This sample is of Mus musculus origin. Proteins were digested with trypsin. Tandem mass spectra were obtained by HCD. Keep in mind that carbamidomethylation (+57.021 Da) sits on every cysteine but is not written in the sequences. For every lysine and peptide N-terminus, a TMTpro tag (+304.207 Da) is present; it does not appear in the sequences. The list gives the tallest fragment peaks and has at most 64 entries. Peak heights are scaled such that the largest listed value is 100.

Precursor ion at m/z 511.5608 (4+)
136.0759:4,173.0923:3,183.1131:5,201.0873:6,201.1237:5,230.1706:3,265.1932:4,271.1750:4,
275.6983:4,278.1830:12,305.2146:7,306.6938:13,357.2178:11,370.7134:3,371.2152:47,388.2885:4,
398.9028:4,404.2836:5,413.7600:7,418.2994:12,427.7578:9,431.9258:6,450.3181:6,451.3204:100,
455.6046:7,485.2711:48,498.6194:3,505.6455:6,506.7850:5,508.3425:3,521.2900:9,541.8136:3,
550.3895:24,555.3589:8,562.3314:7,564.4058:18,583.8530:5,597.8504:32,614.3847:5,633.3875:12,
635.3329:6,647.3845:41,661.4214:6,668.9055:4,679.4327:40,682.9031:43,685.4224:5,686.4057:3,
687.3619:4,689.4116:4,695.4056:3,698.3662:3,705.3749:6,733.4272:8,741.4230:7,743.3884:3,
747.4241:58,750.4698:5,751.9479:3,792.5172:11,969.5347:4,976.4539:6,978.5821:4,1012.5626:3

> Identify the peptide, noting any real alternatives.
VHLSRPEAVAEVK
Confidence in the match: 99%

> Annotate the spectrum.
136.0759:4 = n/a,173.0923:3 = int(EA-28),183.1131:5 = int(LS-18),201.0873:6 = int(EA),201.1237:5 = int(LS),230.1706:3 = n/a,265.1932:4 = n/a,271.1750:4 = b2^2+,
275.6983:4 = y2^2+,278.1830:12 = n/a,305.2146:7 = intact tag,306.6938:13 = n/a,357.2178:11 = n/a,370.7134:3 = n/a,371.2152:47 = n/a,388.2885:4 = n/a,
398.9028:4 = b8^3+,404.2836:5 = b1,413.7600:7 = n/a,418.2994:12 = n/a,427.7578:9 = n/a,431.9258:6 = b9^3+,450.3181:6 = n/a,451.3204:100 = y1,
455.6046:7 = b10^3+,485.2711:48 = n/a,498.6194:3 = b11^3+,505.6455:6 = n/a,506.7850:5 = n/a,508.3425:3 = n/a,521.2900:9 = n/a,541.8136:3 = n/a,
550.3895:24 = y2,555.3589:8 = n/a,562.3314:7 = b7^2+,564.4058:18 = n/a,583.8530:5 = n/a,597.8504:32 = b8^2+,614.3847:5 = n/a,633.3875:12 = n/a,
635.3329:6 = n/a,647.3845:41 = b9^2+,661.4214:6 = y3-18,668.9055:4 = n/a,679.4327:40 = y3,682.9031:43 = b10^2+,685.4224:5 = n/a,686.4057:3 = y10-18^2+,
687.3619:4 = n/a,689.4116:4 = n/a,695.4056:3 = y10^2+,698.3662:3 = n/a,705.3749:6 = n/a,733.4272:8 = n/a,741.4230:7 = n/a,743.3884:3 = n/a,
747.4241:58 = b11^2+,750.4698:5 = y4,751.9479:3 = y11^2+,792.5172:11 = n/a,969.5347:4 = n/a,976.4539:6 = n/a,978.5821:4 = n/a,1012.5626:3 = n/a